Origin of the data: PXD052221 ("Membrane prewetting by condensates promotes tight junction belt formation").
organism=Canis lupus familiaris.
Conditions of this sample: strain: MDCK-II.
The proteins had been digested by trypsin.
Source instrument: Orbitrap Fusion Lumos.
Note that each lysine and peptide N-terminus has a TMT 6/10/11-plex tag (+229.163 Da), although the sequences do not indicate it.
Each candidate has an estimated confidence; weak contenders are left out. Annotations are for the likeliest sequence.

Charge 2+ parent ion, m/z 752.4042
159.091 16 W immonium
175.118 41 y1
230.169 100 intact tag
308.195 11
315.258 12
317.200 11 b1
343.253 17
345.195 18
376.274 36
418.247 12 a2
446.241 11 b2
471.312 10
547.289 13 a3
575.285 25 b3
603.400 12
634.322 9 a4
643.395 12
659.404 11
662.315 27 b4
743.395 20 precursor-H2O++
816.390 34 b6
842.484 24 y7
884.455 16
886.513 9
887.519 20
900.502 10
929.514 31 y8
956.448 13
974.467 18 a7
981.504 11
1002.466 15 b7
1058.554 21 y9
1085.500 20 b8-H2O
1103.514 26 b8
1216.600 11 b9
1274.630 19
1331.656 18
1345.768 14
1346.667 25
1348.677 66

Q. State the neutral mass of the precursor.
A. Taking the proton mass 1.00728 off the m/z and then multiplying by 2 gives 1502.794 Da.

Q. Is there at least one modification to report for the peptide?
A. No modification to report.

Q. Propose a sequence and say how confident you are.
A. SEESPGWTILR (99%)

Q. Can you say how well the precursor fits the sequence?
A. The calculated value is m/z 752.4039, and the resulting error is +0.4 ppm.

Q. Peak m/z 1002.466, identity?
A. The signal at m/z 1002.466 corresponds to b7, namely the first 7 residues (SEESPGW), charge 1+.

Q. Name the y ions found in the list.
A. y1, y7, y8 and y9.

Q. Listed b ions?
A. b1, b2, b3, b4, b6, b7, b8 and b9.